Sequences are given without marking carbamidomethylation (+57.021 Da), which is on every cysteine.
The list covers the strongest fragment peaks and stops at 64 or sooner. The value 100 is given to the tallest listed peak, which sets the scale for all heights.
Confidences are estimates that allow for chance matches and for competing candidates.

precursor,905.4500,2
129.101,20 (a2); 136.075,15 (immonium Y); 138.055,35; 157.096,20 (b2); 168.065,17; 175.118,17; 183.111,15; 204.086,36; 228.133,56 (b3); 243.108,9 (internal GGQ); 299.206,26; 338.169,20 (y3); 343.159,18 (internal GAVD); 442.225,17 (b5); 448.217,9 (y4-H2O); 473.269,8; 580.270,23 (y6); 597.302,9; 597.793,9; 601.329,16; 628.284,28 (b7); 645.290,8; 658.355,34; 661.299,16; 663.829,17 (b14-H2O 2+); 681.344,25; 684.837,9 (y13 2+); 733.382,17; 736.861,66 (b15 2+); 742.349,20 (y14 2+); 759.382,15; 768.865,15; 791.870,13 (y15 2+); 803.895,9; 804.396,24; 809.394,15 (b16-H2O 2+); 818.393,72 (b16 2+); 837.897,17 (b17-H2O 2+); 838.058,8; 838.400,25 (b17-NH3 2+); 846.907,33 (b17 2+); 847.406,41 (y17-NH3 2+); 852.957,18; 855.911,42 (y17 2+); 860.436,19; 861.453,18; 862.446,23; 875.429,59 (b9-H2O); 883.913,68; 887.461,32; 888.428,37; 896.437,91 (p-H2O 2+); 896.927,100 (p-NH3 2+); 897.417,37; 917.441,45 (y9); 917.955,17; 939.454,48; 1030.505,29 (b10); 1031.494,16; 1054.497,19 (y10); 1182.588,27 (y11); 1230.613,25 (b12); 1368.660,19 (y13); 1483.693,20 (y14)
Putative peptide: VGAVDADKHHSLGGQYGV
Match confidence: 90%
Precursor error: +2.7 ppm | Bond coverage: 13 of 17 | From protein: Protein disulfide-isomerase A6 (PDIA6, Q15084) | Taxon: Homo sapiens | Neutral mass: 1808.885 Da | Order taken from the database: A6-D7, S11-L12, G13-Q15

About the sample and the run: The sample derives from Homo sapiens. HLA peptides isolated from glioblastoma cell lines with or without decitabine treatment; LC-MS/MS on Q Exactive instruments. Recorded for this sample: material: glioblastoma cell line cells. Fragment ions were generated by HCD.